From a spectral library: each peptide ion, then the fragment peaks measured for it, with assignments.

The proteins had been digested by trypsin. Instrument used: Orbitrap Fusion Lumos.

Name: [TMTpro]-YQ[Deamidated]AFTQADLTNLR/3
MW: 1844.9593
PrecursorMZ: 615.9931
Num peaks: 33
119.081 97
120.080 461 immonium F
175.118 103 y(1)
226.813 865
226.829 999
230.112 91 internal-TQ
285.982 79
288.203 145 y(2)
340.565 86
458.741 131
468.276 228 b(1)
476.950 109
477.735 95
483.304 95
503.292 198 y(4)
596.332 94
597.316 580 b(2)
606.798 124
667.371 123
668.354 868 b(3)
731.402 391 y(6)
745.242 133
802.437 559 y(7)
815.429 323 b(4)
866.609 88
898.461 107 b(5)-18
913.479 129
930.495 106 y(8)
1074.514 110
1075.520 137
1219.044 97
1488.155 104
1698.059 92
Assignment confidence: almost certain

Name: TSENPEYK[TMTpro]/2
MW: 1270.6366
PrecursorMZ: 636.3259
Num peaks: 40
161.092 100 a(2)
171.077 152 b(2)-18
175.119 102
189.087 147 b(2)
199.108 100 internal-PE-28
209.054 41
212.103 42 internal-NP
226.083 109 internal-EN-18
226.813 162
226.829 301
227.102 259 internal-PE
230.170 82
244.093 99 internal-EN
300.119 216 b(3)-18
305.215 61 intact tag
318.129 79 b(3)
324.120 47
331.125 107 internal-SEN
335.097 41
387.151 77
388.289 79
390.165 52 internal-PEY
411.738 139 y(4)-18^2
420.744 483 y(4)^2
432.173 96 b(4)
451.321 801 y(1)
460.739 132
506.211 46
614.384 918 y(2)
619.293 78
641.246 48 b(6)-17
707.402 43
725.414 170 y(3)-18
743.427 421 y(3)
745.355 45
792.383 46
804.462 47
840.479 999 y(4)
954.521 63 y(5)
1201.217 40
Assignment confidence: almost certain

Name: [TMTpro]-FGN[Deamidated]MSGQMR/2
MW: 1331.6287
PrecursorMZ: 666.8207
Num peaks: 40
175.119 133 y(1)
226.817 94
230.170 72
289.133 66 y(2)-17
305.214 63 intact tag
306.159 197 y(2)
359.028 38
424.286 47 a(1)
451.318 45
452.282 90 b(1)
491.239 25 y(4)
508.341 27
509.304 34 b(2)
578.271 26 y(5)
579.257 25
623.346 65
624.330 133 b(3)
649.383 30
657.815 28 prec-18^2
709.311 334 y(6)
754.387 29
755.371 58 b(4)
841.417 26
842.399 27 b(5)
881.357 123 y(8)
898.441 30
999.490 29 a(7)
1027.482 126 b(7)
1028.424 67
1085.450 36
1103.470 116
1158.491 96
1159.491 149
1160.491 195
1171.500 213
1175.510 540
1176.514 540
1177.514 999
1203.497 42
1205.506 76
Assignment confidence: almost certain

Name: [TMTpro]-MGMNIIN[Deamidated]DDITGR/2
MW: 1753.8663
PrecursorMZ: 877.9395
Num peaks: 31
147.215 60
199.141 67
226.818 999
230.170 69
235.182 64
347.075 59
436.257 116 b(1)
446.272 291 y(4)
559.012 71
561.298 268 y(5)
676.326 347 y(6)
699.159 69
738.354 117 b(4)
768.766 72
791.349 84 y(7)
819.641 74
850.540 71
851.447 150 b(5)
869.428 107 prec-17^2
1079.561 80 b(7)
1155.943 95
1194.570 129 b(8)
1309.606 90 b(9)
1319.624 110 y(12)
1323.960 72
1525.708 88
1593.733 267
1597.744 344
1598.781 135
1599.752 500
1601.780 108
Assignment confidence: almost certain